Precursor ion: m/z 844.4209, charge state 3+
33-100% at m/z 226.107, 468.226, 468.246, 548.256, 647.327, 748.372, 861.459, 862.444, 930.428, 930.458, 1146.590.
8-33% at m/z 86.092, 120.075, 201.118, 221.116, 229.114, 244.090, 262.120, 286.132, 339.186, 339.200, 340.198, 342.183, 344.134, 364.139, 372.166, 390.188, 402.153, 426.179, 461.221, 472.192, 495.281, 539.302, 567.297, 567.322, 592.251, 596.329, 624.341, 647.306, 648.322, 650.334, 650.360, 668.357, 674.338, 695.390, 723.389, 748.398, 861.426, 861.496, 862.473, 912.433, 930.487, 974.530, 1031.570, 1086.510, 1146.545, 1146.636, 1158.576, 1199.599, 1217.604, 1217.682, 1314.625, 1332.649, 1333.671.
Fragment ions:
244.090,AN[Deamidated]G internal
339.200,PQI internal
390.188,y3
495.281,b5
548.256,y5
624.341,b6
647.327,y6
668.357,PQIEVT internal
723.389,b7
748.372,y7
861.459,y8
974.530,y9
1031.570,y10
1146.590,y11
1199.599,b11
1217.604,y12
1314.625,b12
1332.649,y13
Rank 1: GVPQIEVTFDIDAN[Deamidated]GILTVSAQDK
How sure: high
PTMs: deamidation on N14
Monoisotopic mass: 2530.2803 Da
Mass error: -15.6 ppm
Share of listed intensity explained: 40%
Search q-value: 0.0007
Protein match: Chaperone protein DnaK (dnaK, P55994)
Residues: 462-485
Species: Helicobacter pylori
Observed mass: 2530.241 Da

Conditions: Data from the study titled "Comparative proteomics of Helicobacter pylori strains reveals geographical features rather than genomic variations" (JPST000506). Conditions of this sample: organism: Helicobacter pylori. Proteolysis: trypsin.